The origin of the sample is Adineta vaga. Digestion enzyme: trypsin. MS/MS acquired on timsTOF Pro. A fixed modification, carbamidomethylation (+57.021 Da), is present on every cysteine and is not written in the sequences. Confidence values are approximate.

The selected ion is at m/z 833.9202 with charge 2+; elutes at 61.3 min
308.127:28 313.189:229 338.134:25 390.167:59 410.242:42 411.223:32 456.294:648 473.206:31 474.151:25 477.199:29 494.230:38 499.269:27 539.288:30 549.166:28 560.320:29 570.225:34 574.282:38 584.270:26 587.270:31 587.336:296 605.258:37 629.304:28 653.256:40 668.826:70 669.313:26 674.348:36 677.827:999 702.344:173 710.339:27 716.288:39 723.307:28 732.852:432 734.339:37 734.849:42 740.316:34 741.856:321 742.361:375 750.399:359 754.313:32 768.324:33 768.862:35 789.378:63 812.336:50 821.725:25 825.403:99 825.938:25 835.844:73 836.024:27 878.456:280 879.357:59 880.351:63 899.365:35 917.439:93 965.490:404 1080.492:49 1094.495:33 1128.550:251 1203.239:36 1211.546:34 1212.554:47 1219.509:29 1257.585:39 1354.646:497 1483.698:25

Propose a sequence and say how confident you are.
LAQPEYSQYMPALR (99%)

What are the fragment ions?
- 456.294: y4+
- 587.336: y5+
- 750.399: y6+
- 878.456: y7+
- 965.490: y8+
- 1128.550: y9+
- 1257.585: y10+
- 629.304: y10++
- 1354.646: y11+
- 677.827: y11++
- 741.856: y12++
- 313.189: b3+
- 410.242: b4+
- 539.288: b5+
- 702.344: b6+
- 789.378: b7+
- 917.439: b8+
- 1080.492: b9+
- 1211.546: b10+
- 668.826: y11-H2O++
- 669.313: y11-NH3++
- 732.852: y12-H2O++
- 768.862: y13-NH3++
- 674.348: a6+
- 825.403: precursor-NH3++
- 390.167: internal PEY
- 477.199: internal PEYS
- 605.258: internal PEYSQ
- 768.324: internal PEYSQY
- 742.361: y12++ isotope
- 1212.554: b10+ isotope

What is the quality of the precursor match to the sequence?
By calculation the m/z is 833.9165, which means an error of +4.4 ppm.

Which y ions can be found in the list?
y4, y5, y6, y7, y8, y9, y10, y11 and y12.

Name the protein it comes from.
Eukaryotic translation initiation factor 3 subunit A (EDS130_LOCUS12163, A0A814CT57, Adineta ricciae), residues 415 to 428 (not unique: other genes encoding it, 4).

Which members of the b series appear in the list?
b3, b4, b5, b6, b7, b8, b9 and b10.